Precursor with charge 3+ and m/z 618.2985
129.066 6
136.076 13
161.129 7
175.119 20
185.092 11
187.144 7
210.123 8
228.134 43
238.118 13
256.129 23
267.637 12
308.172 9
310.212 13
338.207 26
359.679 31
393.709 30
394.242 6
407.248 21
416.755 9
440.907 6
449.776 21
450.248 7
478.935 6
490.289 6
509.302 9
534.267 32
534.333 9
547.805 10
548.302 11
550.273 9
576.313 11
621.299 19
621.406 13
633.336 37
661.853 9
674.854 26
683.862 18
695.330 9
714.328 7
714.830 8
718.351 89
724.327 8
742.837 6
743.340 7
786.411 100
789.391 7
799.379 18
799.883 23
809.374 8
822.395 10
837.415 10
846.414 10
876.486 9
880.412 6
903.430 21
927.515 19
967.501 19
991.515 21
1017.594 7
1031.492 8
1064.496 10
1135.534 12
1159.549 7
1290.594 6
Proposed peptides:
1. [Acetyl]-NVLGHMQQGGAPSPFDR [high, 99%]
Monoisotopic mass: 1851.8686 Da; Matched intensity: 44%; Protein: ATP-dependent 6-phosphofructokinase, platelet type (PFKP, Q01813); Residues whose order the peaks leave open: N1-V2, P14-D16
Ion assignments:
129.066 6 a1
136.076 13 n/a
161.129 7 n/a
175.119 20 y1
185.092 11 n/a
187.144 7 n/a
210.123 8 n/a
228.134 43 a2
238.118 13 b2-H2O
256.129 23 b2
267.637 12 y4 2+
308.172 9 LGH internal
310.212 13 n/a
338.207 26 n/a
359.679 31 y6 2+
393.709 30 n/a
394.242 6 n/a
407.248 21 n/a
416.755 9 n/a
440.907 6 n/a
449.776 21 n/a
450.248 7 n/a
478.935 6 n/a
490.289 6 n/a
509.302 9 n/a
534.267 32 y4
534.333 9 n/a
547.805 10 n/a
548.302 11 n/a
550.273 9 n/a
576.313 11 n/a
621.299 19 y5
621.406 13 n/a
633.336 37 n/a
661.853 9 n/a
674.854 26 n/a
683.862 18 n/a
695.330 9 n/a
714.328 7 y13 2+
714.830 8 y13 2+ M+1
718.351 89 y6
724.327 8 n/a
742.837 6 y14 2+
743.340 7 y14 2+ M+1
786.411 100 n/a
789.391 7 y7
799.379 18 y15 2+
799.883 23 y15 2+ M+1
809.374 8 n/a
822.395 10 b7
837.415 10 n/a
846.414 10 y8
876.486 9 n/a
880.412 6 n/a
903.430 21 y9
927.515 19 n/a
967.501 19 n/a
991.515 21 n/a
1017.594 7 n/a
1031.492 8 y10
1064.496 10 b10
1135.534 12 b11
1159.549 7 y11
1290.594 6 y12

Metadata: Species of origin: Homo sapiens. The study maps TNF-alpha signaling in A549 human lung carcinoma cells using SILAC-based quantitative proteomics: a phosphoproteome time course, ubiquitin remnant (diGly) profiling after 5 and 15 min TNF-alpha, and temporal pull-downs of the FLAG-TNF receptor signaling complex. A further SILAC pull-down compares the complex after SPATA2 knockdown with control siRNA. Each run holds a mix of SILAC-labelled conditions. Sample conditions: strain: A549; material: cells; treatment: TNF-alpha; extract: FLAG-TNF receptor complex pull-down, in-gel digestion; method: SILAC labelling; fraction: 4. Proteins were digested with trypsin. Fragmentation method: HCD.